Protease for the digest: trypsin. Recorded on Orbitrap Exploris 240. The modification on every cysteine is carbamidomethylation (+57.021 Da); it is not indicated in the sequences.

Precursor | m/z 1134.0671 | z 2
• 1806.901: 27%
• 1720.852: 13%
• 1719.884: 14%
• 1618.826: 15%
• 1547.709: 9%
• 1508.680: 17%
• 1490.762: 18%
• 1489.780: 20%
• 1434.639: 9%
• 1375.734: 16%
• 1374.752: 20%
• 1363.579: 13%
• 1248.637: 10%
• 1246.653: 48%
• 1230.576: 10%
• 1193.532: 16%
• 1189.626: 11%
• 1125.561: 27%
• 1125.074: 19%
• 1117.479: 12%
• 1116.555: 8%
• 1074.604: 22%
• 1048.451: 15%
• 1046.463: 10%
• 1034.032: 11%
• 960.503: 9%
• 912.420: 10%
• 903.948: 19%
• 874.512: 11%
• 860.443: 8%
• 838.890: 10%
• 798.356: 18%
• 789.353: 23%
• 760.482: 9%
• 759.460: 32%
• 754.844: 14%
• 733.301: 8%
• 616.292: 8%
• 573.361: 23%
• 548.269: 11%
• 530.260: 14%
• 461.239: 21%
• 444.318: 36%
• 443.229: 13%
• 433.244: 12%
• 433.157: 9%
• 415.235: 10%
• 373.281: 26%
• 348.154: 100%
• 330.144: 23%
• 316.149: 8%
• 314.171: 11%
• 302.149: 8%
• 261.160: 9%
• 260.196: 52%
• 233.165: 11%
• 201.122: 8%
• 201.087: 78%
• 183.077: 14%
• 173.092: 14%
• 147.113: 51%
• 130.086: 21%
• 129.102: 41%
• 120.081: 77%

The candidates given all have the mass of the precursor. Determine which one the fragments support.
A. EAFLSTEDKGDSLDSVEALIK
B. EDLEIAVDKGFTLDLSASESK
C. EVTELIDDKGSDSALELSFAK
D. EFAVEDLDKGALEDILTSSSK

Answer: A (EAFLSTEDKGDSLDSVEALIK).

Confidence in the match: very high
Annotated peaks: 120.081 imm(F), 129.102 y1-H2O, 130.086 y1-NH3, 147.113 y1, 173.092 a2, 183.077 b2-H2O, 201.087 b2, 201.122 int. LS, 233.165 int. FL-CO, 260.196 y2, 261.160 int. FL, 314.171 int. EAL, 316.149 int. DSL, 330.144 b3-H2O, 348.154 b3, 373.281 y3, 433.157 int. STED, 433.244 a4, 443.229 b4-H2O, 444.318 y4, 461.239 b4, 530.260 b5-H2O, 548.269 b5, 573.361 y5, 754.844 b14++, 759.460 y7, 789.353 b15-H2O++, 798.356 b15++, 838.890 b16-H2O++, 860.443 y16++, 903.948 y17++, 912.420 b17++, 960.503 y18++, 1034.032 y19++, 1074.604 y10, 1125.074 p-H2O++, 1125.561 p-NH3++, 1189.626 y11, 1193.532 b11, 1246.653 y12, 1374.752 y13, 1489.780 y14, 1508.680 b14, 1618.826 y15, 1719.884 y16, 1806.901 y17